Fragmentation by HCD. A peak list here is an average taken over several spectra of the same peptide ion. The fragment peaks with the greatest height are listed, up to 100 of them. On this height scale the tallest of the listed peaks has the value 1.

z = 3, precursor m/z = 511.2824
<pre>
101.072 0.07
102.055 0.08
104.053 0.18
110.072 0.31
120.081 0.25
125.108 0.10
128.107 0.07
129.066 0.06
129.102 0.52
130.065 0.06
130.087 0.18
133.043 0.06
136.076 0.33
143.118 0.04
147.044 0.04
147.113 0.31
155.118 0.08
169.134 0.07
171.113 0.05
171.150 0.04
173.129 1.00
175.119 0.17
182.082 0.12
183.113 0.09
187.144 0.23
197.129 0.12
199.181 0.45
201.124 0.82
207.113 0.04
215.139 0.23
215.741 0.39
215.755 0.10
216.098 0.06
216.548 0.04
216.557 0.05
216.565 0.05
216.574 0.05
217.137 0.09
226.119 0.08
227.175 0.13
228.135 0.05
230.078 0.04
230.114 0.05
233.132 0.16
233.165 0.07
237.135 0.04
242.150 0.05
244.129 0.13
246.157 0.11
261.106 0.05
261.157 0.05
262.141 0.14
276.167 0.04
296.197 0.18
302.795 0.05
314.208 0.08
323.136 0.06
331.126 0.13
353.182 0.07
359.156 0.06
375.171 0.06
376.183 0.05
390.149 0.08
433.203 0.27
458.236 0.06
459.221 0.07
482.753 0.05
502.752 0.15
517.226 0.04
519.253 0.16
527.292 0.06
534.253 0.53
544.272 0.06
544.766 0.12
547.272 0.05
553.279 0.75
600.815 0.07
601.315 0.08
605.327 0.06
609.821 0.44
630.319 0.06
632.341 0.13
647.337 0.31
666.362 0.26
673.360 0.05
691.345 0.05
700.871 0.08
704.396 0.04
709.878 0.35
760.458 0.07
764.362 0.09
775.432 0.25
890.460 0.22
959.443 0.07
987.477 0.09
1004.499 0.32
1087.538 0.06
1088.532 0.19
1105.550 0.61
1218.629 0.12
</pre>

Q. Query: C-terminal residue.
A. Lysine, written K.

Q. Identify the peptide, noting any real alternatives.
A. LSLITNDKITGNDK 0.99

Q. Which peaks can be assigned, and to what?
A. {"129.102": "y1-H2O", "130.087": "y1-NH3", "147.113": "y1", "173.129": "a2", "183.113": "b2-H2O", "187.144": "int(IT-CO)", "197.129": "int(IT-H2O)", "199.181": "int(LI-CO)", "201.124": "b2", "215.139": "int(IT)", "216.098": "int(TN)", "227.175": "int(LI)", "230.078": "int(ND)", "244.129": "y2-H2O", "262.141": "y2", "296.197": "b3-H2O", "314.208": "b3", "331.126": "int(TND)", "359.156": "y3-NH3", "376.183": "y3", "433.203": "y4", "459.221": "int(TNDK)", "502.752": "y9²⁺", "517.226": "y5-NH3", "534.253": "y5", "544.272": "y10-H2O²⁺", "544.766": "y10-NH3²⁺", "553.279": "y10²⁺", "600.815": "y11-H2O²⁺", "601.315": "y11-H2O²⁺ isotope", "609.821": "y11²⁺", "647.337": "y6", "666.362": "y12²⁺", "700.871": "y13-H2O²⁺", "709.878": "y13²⁺", "775.432": "y7", "890.460": "y8", "987.477": "y9-NH3", "1004.499": "y9", "1087.538": "y10-H2O", "1088.532": "y10-NH3", "1105.550": "y10", "1218.629": "y11"}

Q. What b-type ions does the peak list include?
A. b2 and b3.

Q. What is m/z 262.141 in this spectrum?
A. The signal at m/z 262.141 corresponds to y2, namely the last 2 residues (DK), charge 1+.